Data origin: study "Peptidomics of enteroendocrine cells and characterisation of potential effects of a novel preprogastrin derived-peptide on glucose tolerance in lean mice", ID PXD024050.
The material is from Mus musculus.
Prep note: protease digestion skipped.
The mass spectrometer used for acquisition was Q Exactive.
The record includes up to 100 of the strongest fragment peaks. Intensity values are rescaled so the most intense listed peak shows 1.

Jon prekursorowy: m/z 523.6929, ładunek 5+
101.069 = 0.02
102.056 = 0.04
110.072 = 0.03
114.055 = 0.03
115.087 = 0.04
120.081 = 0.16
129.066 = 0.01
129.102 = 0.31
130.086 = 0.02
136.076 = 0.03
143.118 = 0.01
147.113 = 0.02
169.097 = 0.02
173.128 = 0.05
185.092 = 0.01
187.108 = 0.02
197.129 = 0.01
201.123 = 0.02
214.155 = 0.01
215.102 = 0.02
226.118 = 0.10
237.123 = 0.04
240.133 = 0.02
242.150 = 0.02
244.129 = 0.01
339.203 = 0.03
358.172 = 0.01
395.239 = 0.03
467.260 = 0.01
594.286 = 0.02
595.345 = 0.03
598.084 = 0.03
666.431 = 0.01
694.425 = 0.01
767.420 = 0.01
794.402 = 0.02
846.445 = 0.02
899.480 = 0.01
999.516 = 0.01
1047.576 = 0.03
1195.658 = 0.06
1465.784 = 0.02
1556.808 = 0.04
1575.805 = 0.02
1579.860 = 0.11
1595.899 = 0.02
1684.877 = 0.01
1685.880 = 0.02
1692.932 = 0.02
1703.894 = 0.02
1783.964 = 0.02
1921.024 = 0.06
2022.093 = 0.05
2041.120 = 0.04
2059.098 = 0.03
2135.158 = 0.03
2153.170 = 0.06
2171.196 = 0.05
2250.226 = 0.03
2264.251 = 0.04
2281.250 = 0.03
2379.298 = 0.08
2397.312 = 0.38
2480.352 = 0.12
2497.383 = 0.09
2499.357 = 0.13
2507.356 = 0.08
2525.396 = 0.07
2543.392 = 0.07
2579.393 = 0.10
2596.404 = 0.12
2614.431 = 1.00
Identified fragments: 102.056 is E immonium; 120.081 is F immonium; 226.118 is b2; 237.123 is y2; 339.203 is b3; 358.172 is internal-NDK; 467.260 is b4; 594.286 is y5; 595.345 is b5; 666.431 is a6; 694.425 is b6; 794.402 is y7; 1579.860 is b13; 1692.932 is b14; 1921.024 is y16; 2135.158 is b18; 2250.226 is b19; 2497.383 is a21; 2499.357 is y21-18; 2507.356 is b21-18; 2525.396 is b21; 2614.431 is precursor
Sequence: PQIQKVKSQEREQIKSLNDKFA - very strong
Mods: none
Elemental formula: C114H192N34O36
Theoretical neutral mass: 2613.4238 Da
Mass error: +1.6 ppm
Matched intensity: 48%
Cleavages seen: 13 of 21
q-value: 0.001
Protein: Keratin, type II cytoskeletal 1 (Krt1, P04104)
Species: Mus musculus
Precursor neutral mass: 2613.428 Da
Order not shown by the fragments: P1-Q2, K7-Q13, S16-L17